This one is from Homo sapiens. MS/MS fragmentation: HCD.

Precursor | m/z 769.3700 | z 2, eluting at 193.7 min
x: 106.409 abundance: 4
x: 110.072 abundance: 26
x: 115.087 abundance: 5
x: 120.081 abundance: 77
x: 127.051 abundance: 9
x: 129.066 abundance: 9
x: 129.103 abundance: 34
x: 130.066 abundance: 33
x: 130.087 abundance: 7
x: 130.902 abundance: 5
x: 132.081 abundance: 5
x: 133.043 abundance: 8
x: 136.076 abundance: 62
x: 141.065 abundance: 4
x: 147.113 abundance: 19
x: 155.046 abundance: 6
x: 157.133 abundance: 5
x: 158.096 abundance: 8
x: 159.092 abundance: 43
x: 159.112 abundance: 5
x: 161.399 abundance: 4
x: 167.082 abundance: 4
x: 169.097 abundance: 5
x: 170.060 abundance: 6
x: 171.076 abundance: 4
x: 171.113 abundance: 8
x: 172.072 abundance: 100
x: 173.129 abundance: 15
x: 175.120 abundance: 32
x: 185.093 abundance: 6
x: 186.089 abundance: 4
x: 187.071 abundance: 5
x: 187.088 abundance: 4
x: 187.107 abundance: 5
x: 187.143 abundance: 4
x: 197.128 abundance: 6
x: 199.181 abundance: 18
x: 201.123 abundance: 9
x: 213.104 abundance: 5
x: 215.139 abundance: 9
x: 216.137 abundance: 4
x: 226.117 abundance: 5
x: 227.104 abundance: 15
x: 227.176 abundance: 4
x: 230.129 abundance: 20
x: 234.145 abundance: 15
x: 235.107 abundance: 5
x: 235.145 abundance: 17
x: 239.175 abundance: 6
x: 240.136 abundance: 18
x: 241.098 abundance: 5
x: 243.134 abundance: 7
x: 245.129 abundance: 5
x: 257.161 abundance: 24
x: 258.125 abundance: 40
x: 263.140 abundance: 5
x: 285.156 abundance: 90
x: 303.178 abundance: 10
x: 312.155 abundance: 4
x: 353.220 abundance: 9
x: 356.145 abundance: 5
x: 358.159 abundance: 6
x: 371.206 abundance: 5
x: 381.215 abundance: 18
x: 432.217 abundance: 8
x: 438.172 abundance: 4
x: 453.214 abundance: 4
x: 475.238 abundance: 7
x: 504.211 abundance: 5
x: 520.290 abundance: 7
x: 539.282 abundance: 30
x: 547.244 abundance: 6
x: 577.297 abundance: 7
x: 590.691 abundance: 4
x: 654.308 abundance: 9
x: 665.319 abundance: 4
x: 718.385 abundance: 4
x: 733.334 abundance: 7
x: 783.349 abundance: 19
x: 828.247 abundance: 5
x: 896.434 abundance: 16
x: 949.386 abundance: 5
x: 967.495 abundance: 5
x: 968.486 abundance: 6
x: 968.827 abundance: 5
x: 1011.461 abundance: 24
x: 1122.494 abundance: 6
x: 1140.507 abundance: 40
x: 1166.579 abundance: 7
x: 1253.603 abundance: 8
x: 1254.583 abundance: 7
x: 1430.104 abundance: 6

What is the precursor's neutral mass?
It is 1536.725 Da, since (m/z − 1.00728) × 2 gives that value.

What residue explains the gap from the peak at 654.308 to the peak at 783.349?
Gap: 129.041 | Match: glutamate (E) | Residue mass: 129.043

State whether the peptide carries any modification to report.
Negative.

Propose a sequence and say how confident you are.
GNLIEDIEDGTFSK
Confidence: 0.99

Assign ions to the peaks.
120.081 [immonium F] | 129.103 [y1-H2O] | 130.087 [y1-NH3] | 147.113 [y1] | 155.046 [b2-NH3] | 172.072 [b2] | 199.181 [int LI-CO] | 215.139 [int IE-CO] | 216.137 [y2-H2O] | 227.176 [int LI] | 234.145 [y2] | 235.107 [int FS] | 243.134 [int IE] | 257.161 [a3] | 285.156 [b3] | 358.159 [int IED] | 381.215 [y3] | 539.282 [y5] | 654.308 [y6] | 783.349 [y7] | 896.434 [y8] | 1011.461 [y9] | 1122.494 [y10-H2O] | 1140.507 [y10] | 1253.603 [y11]

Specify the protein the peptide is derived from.
Mimecan (OGN, P20774), residues 152 to 165.

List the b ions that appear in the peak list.
b2 and b3.